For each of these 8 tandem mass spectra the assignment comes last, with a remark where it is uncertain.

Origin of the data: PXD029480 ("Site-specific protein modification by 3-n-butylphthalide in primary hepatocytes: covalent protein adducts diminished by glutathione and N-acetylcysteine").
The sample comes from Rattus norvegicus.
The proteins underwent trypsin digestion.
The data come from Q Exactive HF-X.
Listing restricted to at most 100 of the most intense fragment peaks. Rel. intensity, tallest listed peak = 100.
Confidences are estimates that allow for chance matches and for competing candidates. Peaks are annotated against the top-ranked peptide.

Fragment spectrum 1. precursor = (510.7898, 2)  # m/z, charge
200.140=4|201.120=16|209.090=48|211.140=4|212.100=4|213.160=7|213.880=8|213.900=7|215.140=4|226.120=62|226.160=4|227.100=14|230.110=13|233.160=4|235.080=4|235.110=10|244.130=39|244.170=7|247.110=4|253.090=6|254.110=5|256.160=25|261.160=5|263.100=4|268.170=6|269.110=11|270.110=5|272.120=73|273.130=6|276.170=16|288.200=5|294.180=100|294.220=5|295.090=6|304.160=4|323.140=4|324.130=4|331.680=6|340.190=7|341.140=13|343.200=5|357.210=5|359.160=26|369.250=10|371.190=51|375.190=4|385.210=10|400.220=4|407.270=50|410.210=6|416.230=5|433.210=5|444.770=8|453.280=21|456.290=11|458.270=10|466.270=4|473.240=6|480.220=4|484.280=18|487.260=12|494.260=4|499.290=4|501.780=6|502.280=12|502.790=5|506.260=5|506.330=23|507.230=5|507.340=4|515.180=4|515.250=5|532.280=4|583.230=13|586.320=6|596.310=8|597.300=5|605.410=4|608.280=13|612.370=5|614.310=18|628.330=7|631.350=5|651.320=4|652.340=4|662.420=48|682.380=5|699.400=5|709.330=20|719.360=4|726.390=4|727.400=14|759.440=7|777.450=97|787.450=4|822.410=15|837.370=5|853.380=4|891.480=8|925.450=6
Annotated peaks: y2+ +FK at 294.180, y3+ +L at 407.270, y4+ +V at 506.330, y5+ +V at 605.410, y6+ +G at 662.420, y7+ +D at 777.450, y8++ +K at 453.280, b2+ +DK at 244.130, b3+ +D at 359.160, b5+ +GV at 515.250, b6+ +V at 614.310, b7+ +L at 727.400, y2-H2O+ at 276.170, y7-H2O+ at 759.440, y8-NH3++ at 444.770, b2-H2O+ at 226.120, b2-NH3+ at 227.100, b3-H2O+ at 341.140, b6-H2O+ at 596.310, a6+ at 586.320, precursor-H2O++ at 501.780, precursor-NH3++ at 502.280, internal VL at 213.160, internal LF at 261.160, internal GVVL at 369.250, internal KDGV at 400.220
Possible sequences:
1. DKDGVVLFK 0.99

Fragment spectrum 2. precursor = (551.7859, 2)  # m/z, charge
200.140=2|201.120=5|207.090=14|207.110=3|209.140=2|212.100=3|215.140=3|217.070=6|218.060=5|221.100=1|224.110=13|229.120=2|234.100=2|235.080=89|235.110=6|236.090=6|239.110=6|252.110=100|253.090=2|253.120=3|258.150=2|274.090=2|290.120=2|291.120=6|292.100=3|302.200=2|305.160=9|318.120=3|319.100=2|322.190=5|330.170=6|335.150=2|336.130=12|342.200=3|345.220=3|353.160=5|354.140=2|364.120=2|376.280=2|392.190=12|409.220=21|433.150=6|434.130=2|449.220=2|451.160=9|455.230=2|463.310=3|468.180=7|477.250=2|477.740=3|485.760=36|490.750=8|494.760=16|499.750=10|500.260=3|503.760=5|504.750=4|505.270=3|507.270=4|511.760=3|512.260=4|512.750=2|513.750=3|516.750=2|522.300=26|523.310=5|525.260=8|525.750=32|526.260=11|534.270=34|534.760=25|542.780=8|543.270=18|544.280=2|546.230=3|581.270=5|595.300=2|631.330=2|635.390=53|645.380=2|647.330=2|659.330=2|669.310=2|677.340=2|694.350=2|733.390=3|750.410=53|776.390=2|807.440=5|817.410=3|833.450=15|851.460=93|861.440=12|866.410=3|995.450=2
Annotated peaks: y2+ +FR at 322.190, y3+ +S at 409.220, y4+ +I at 522.300, y5+ +I at 635.390, y6+ +D at 750.410, y7+ +T at 851.460, y8++ +H at 494.760, b2+ +NH at 252.110, b3+ +T at 353.160, b4+ +D at 468.180, b5+ +I at 581.270, b6+ +I at 694.350, y2-NH3+ at 305.160, y3-NH3+ at 392.190, y4-NH3+ at 505.270, y6-NH3+ at 733.390, y7-H2O+ at 833.450, y8-H2O++ at 485.760, b2-H2O+ at 234.100, b2-NH3+ at 235.080, b3-H2O+ at 335.150, b3-NH3+ at 336.130, b4-NH3+ at 451.160, a2+ at 224.110, precursor-H2O++ at 542.780, precursor-NH3++ at 543.270, internal DI at 229.120, internal SF at 235.110, internal DII at 342.200, internal HTD at 354.140
Possible sequences:
1. NHTDIISFR 0.99

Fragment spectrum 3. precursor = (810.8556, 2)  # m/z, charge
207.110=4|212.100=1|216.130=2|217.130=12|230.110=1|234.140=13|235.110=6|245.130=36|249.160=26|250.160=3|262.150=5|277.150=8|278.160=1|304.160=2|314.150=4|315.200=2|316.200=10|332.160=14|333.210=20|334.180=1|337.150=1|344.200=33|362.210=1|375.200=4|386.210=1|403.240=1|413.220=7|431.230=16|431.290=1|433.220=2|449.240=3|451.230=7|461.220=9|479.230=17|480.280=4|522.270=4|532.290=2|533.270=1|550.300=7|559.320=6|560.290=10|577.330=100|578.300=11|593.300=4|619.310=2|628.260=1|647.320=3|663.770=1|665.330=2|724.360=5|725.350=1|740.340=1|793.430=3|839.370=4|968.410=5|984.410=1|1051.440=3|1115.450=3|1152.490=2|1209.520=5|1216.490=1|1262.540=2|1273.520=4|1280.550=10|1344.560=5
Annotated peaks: y2+ +ER at 304.160, y3+ +A at 375.200, y4+ +F at 522.270, y5+ +A at 593.300, y7+ +DM at 839.370, y8+ +E at 968.410, y9+ +M(+15.99) at 1115.450, y10+ +T at 1216.490, y11+ +G at 1273.520, y12+ +A at 1344.560, b2+ +YI at 277.150, y10-CH4SO+ at 1152.490, y11-CH4SO+ at 1209.520, y11-H2O++ at 628.260, y12-CH4SO+ at 1280.550, y12-H2O++ at 663.770, a2+ at 249.160
Possible sequences:
1. YIAGTM(+15.99)EDMAFAER 0.75
2. YIAGTMEDM(+15.99)AFAER 0.15
Localization is not certain.

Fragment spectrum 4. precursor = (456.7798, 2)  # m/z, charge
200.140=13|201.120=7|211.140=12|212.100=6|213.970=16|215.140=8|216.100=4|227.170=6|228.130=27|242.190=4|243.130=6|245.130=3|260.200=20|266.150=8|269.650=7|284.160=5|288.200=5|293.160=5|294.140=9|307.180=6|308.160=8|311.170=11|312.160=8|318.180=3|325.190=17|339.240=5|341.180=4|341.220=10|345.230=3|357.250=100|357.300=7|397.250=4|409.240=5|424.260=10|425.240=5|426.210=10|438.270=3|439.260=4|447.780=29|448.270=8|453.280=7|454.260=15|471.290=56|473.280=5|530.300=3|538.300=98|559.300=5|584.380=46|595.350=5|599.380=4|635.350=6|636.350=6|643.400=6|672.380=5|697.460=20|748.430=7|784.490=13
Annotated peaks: y2+ +LK at 260.200, y3+ +P at 357.250, y4+ +N at 471.290, y5+ +L at 584.380, y6+ +L at 697.460, y7+ +S at 784.490, b2+ +QS at 216.100, y3-H2O+ at 339.240, y4-H2O+ at 453.280, y4-NH3+ at 454.260, b3-H2O+ at 311.170, b3-NH3+ at 312.160, b4-H2O+ at 424.260, b4-NH3+ at 425.240, b5-H2O+ at 538.300, b6-H2O+ at 635.350, b7-H2O+ at 748.430, precursor-H2O++ at 447.780, precursor-NH3++ at 448.270, internal LNP at 325.190, internal LLN at 341.220, internal LLNP at 438.270
Possible sequences:
1. QSLLNPLK 0.99

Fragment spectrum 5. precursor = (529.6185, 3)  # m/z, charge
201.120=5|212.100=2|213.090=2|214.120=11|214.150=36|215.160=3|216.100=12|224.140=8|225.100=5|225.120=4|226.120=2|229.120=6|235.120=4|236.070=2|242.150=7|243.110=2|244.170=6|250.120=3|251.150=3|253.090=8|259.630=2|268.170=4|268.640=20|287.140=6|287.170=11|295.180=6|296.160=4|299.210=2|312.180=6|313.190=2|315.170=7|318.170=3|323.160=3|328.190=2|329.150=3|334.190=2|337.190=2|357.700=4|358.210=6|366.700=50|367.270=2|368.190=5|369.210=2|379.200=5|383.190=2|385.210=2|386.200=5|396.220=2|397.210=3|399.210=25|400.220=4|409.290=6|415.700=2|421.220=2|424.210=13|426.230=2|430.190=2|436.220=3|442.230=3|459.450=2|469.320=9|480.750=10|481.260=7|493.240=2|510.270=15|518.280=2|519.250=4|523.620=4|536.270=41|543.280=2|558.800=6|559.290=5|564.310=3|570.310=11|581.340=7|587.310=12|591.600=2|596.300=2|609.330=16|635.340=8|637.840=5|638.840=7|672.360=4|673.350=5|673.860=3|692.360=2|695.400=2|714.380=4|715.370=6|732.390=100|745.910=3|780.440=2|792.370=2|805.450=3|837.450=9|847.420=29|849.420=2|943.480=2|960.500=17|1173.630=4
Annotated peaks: y2+ +HR at 312.180, y3+ +S at 399.210, y4+ +H at 536.270, y4++ at 268.640, y5+ +V at 635.340, y5++ at 318.170, y6+ +P at 732.390, y6++ at 366.700, y7+ +D at 847.420, y7++ at 424.210, y8+ +I at 960.500, y8++ at 480.750, y10++ +GV at 558.800, y11+ +G at 1173.630, y11++ at 587.310, y12++ +T at 637.840, y13++ +A at 673.350, b2+ +QI at 242.150, b3+ +A at 313.190, y4-NH3+ at 519.250, y4-H2O++ at 259.630, y6-H2O+ at 714.380, y6-NH3+ at 715.370, y6-H2O++ at 357.700, y7-NH3++ at 415.700, y8-NH3+ at 943.480, b2-H2O+ at 224.140, b2-NH3+ at 225.120, b3-H2O+ at 295.180, b3-NH3+ at 296.160, b4-H2O+ at 396.220, b4-NH3+ at 397.210, b6-H2O+ at 510.270, b7-H2O+ at 609.330, b9-H2O+ at 837.450, precursor-H2O+++ at 523.620, internal GGV at 214.120, internal TGG at 216.100, internal HS at 225.100, internal ID at 229.120, internal VID at 328.190, internal PVH at 334.190, internal GVID at 385.210, internal PVHS at 421.220
Possible sequences:
1. QIATGGVIDPVHSHR 0.99

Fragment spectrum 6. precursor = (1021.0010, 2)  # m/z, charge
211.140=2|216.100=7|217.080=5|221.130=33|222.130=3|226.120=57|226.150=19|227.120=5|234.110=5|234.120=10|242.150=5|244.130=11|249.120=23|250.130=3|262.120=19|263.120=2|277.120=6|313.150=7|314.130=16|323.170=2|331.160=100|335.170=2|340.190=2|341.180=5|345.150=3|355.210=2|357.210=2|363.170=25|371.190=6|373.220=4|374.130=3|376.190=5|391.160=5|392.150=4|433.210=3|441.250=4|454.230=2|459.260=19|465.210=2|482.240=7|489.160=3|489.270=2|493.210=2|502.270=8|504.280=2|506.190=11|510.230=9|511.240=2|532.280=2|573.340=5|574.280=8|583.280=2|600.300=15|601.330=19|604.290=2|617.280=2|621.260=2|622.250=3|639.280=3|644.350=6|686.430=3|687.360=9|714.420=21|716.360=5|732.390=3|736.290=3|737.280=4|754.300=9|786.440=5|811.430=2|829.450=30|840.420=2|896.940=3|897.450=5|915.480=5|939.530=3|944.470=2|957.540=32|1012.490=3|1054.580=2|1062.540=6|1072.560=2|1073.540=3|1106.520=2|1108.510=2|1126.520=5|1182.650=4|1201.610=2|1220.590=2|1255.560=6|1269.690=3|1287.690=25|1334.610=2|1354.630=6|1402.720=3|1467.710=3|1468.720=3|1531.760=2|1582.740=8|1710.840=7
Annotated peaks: y2+ +QS at 234.110, y3+ +P at 331.160, y4+ +K at 459.260, y5+ +D at 574.280, y6+ +L at 687.360, y7+ +V at 786.440, y8+ +E at 915.480, y9+ +F at 1062.540, y11+ +PK at 1287.690, y11++ at 644.350, y12+ +D at 1402.720, y13+ +E at 1531.760, y15++ +NF at 896.940, b2+ +TF at 249.120, b3+ +N at 363.170, b4+ +F at 510.230, b5+ +E at 639.280, b6+ +D at 754.300, b9+ +PKF at 1126.520, b10+ +E at 1255.560, b11+ +V at 1354.630, b12+ +L at 1467.710, b13+ +D at 1582.740, b14+ +K at 1710.840, y2-H2O+ at 216.100, y2-NH3+ at 217.080, y3-H2O+ at 313.150, y3-NH3+ at 314.130, y4-H2O+ at 441.250, y8-H2O+ at 897.450, y11-H2O+ at 1269.690, b3-H2O+ at 345.150, b4-NH3+ at 493.210, b5-H2O+ at 621.260, b5-NH3+ at 622.250, b6-H2O+ at 736.290, b6-NH3+ at 737.280, b9-H2O+ at 1108.510, a2+ at 221.130, a3+ at 335.170, a4+ at 482.240, precursor-NH3++ at 1012.490, internal PQ at 226.120, internal DK at 244.130, internal FN at 262.120, internal FE at 277.120, internal DPK at 341.180, internal LDK at 357.210, internal PKF at 373.220, internal NFE at 391.160, internal FEVL at 489.270, internal KFEV at 504.280, internal NFED at 506.190, internal PKFEV at 601.330, internal PKFEVL at 714.420, b12+ isotope at 1468.720
Possible sequences:
1. TFNFEDPKFEVLDKPQS 0.99

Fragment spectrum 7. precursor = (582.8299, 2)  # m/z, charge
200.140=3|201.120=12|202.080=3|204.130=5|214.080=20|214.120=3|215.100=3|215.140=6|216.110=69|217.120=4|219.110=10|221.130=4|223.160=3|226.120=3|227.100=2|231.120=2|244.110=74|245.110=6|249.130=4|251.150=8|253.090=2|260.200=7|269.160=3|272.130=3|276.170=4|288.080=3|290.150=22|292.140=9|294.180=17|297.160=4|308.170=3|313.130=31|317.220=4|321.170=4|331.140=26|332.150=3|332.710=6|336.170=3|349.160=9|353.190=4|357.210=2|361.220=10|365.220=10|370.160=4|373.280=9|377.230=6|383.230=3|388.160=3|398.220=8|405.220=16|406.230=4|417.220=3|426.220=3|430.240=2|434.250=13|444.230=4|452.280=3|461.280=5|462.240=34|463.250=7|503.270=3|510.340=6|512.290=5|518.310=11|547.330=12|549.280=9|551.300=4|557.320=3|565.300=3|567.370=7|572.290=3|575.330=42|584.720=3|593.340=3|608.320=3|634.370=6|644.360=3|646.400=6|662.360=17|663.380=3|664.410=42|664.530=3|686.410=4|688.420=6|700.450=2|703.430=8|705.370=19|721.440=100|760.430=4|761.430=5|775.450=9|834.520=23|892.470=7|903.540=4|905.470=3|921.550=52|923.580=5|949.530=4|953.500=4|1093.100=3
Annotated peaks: y2+ +IK at 260.200, y3+ +L at 373.280, y4+ +H at 510.340, y5+ +G at 567.370, y6+ +P at 664.410, y6++ at 332.710, y7+ +G at 721.440, y7++ at 361.220, y8+ +I at 834.520, y9+ +S at 921.550, y9++ at 461.280, b2+ +GW at 244.110, b3+ +S at 331.140, b4+ +I at 444.230, b9+ at 905.470, y9-H2O+ at 903.540, y9-H2O++ at 452.280, b3-H2O+ at 313.130, b4-H2O+ at 426.220, a2+ at 216.110, internal HL at 251.150, internal PGH at 292.140, internal GHL at 308.170, internal GPGH at 349.160, internal PGHLI at 518.310
Possible sequences:
1. GWSIGPGHLIK 0.99

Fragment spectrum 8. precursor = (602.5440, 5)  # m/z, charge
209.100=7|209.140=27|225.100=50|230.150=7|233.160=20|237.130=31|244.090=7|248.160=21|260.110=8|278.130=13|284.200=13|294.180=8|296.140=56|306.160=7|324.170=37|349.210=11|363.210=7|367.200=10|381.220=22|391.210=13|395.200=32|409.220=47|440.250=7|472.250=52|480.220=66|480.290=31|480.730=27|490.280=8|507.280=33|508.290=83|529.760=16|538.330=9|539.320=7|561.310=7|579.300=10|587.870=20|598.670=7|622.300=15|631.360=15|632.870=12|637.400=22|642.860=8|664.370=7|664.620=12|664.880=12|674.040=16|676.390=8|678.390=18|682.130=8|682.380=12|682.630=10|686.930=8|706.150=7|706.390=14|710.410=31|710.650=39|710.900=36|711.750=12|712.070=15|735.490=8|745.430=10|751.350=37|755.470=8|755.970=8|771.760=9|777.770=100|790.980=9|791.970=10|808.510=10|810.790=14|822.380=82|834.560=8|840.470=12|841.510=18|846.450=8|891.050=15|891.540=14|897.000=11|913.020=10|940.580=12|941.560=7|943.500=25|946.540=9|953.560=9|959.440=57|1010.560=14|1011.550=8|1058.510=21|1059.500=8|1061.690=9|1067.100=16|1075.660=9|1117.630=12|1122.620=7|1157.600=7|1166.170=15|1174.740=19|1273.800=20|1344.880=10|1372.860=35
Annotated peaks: y2+ +TK at 248.160, y3+ +T at 349.210, y5+ +GT at 507.280, y6+ +D at 622.300, y7+ +E at 751.350, y8+ +A at 822.380, y9+ +H at 959.440, y9++ at 480.220, y10+ +V at 1058.510, y10++ at 529.760, y11+ +V at 1157.600, y11++ at 579.300, y16++ at 840.470, y17++ +L at 897.000, y18++ +V at 946.540, y18+++ at 631.360, y19++ +Q at 1010.560, y19+++ at 674.040, y20++ +L at 1067.100, y20+++ at 711.750, y21+++ +T at 745.430, y22++ +P at 1166.170, y22+++ at 777.770, y23+++ +V at 810.790, b3+ +GIL at 284.200, b7+ at 678.390, b11+ at 1117.630, b15++ at 791.970, y2-H2O+ at 230.150, b6-H2O+ at 561.310, internal LASH at 409.220, internal PTLQ at 440.250, internal PTLQV at 539.320
Possible sequences:
1. GILASHVPTLQVLRPGLVVVHAEDGTTTK 0.99